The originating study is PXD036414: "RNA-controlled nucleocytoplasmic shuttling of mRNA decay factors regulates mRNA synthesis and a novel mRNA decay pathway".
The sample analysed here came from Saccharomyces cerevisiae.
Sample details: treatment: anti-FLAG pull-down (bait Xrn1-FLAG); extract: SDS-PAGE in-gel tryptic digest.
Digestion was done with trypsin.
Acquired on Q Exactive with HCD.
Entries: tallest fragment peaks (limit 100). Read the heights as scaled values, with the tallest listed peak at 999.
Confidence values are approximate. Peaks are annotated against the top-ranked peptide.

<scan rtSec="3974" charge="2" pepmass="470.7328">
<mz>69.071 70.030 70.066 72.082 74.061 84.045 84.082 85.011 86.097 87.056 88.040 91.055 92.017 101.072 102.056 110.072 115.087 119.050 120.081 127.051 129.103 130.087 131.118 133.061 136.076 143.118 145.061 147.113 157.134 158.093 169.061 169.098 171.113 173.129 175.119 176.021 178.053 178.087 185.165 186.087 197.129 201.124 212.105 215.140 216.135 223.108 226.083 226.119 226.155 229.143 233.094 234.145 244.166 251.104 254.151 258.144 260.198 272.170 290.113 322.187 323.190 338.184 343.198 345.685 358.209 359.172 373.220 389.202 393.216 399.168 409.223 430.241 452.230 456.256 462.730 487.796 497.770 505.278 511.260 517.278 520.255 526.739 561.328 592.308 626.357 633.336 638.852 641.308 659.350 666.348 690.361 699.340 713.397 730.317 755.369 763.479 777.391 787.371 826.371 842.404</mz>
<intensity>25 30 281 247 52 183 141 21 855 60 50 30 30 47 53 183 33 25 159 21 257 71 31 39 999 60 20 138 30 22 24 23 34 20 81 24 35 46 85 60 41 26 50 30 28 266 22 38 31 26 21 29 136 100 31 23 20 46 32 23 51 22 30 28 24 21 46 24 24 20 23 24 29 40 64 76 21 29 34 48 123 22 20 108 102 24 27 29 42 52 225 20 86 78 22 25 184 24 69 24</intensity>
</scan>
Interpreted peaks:
immonium P: 70.066
immonium T: 74.061
immonium L/I: 86.097
SG-H2O internal: 127.051
immonium Y: 136.076
GL-CO internal: 143.118
SG internal: 145.061
y1-NH3: 158.093
GL internal: 171.113
y1: 175.119
a2: 223.108
b2-H2O: 233.094
b2: 251.104
SGL internal: 258.144
y2: 272.170
b3-H2O: 290.113
y6(2+): 345.685
y3: 373.220
y7(2+): 389.202
y4-CH4SO: 456.256
y4: 520.255
y5: 633.336
y6: 690.361
y7-CH4SO: 713.397
y7: 777.391
Putative peptide: YSGLM(+15.99)TPR
Chance of being right: 99%
Modified residues: oxidation on M5; Calculated mass: 939.4484 Da; Matched intensity: 48%; Bond coverage: 7 of 7; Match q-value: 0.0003; Precursor neutral mass: 939.451 Da; Order taken from the database: none